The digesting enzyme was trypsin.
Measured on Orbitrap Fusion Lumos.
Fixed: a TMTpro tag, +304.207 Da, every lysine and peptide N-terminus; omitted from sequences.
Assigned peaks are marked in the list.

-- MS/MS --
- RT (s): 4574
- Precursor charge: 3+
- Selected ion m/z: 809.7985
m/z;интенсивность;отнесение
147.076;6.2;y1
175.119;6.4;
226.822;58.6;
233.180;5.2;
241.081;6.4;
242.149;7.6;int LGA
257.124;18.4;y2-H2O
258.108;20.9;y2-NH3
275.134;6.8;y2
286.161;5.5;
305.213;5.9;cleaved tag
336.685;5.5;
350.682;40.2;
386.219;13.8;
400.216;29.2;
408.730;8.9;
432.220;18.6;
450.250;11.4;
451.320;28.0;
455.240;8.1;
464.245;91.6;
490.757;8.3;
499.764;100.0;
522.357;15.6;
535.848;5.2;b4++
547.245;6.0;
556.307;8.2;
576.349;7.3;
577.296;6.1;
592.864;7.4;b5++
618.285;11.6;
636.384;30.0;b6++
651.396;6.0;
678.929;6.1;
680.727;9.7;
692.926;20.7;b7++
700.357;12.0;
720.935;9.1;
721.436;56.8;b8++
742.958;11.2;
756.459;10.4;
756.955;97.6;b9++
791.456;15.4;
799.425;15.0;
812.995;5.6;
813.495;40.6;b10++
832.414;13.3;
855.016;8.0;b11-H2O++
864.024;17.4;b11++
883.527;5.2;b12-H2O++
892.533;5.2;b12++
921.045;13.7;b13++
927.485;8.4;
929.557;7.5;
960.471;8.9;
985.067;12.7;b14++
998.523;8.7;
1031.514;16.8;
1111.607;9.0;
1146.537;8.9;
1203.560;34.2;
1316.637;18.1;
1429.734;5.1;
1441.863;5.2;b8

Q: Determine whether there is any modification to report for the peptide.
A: No modification to report.

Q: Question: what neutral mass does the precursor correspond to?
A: 2426.374 Da, i.e. (m/z − 1.00728) × 3.

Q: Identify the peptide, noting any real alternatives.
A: KGYINSLGALTGGQALQQ, probability 99%

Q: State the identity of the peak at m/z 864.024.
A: The identity of the m/z 864.024 peak is b11++: the first 11 residues (KGYINSLGALT), charge 2+.